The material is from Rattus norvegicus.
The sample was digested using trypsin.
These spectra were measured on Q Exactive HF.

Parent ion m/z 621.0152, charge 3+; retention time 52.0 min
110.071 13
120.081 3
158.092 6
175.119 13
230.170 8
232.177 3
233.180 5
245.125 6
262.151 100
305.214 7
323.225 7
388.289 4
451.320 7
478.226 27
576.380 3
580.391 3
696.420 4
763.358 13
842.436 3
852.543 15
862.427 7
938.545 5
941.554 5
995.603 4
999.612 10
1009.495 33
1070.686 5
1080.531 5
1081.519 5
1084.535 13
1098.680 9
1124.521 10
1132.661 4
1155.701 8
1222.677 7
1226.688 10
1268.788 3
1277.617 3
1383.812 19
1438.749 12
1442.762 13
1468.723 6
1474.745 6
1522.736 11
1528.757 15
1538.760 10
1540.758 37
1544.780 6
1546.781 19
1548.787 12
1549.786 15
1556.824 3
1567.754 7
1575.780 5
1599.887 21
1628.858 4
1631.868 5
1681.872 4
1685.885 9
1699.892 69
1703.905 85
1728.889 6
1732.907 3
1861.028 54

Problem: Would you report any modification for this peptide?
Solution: Yes, this peptide has a TMTpro tag on the N-terminus and a TMTpro tag on K1.

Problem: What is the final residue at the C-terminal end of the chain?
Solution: The residue is arginine (R).

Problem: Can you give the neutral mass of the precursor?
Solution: 1860.024 Da; that is (m/z − 1.00728) times 3.

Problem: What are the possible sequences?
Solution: (+304.21)-K(+304.21)DFVGLDTDSR (confidence 0.99)

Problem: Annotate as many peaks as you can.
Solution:
175.119,y1
262.151,y2
478.226,y4
763.358,y7
862.427,y8
1009.495,y9
1124.521,y10
852.543,b2
999.612,b3
1098.680,b4
1155.701,b5
1268.788,b6
1383.812,b7
1599.887,b9
158.092,y1-NH3
245.125,y2-NH3
1070.686,a4
1861.028,parent
120.081,F immonium
305.214,tag ion

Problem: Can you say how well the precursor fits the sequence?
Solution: From the calculated m/z, 621.0152, an error of 0.0 ppm follows.

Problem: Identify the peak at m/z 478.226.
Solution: Peak at m/z 478.226, assigned y4: the last 4 residues (TDSR), charge 1+.

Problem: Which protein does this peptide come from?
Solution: Trafficking protein particle complex subunit 9 (Trappc9, E9PU02), residues 185 to 195 (shared; other genes: 1).

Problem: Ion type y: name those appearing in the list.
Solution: y1, y2, y4, y7, y8, y9 and y10.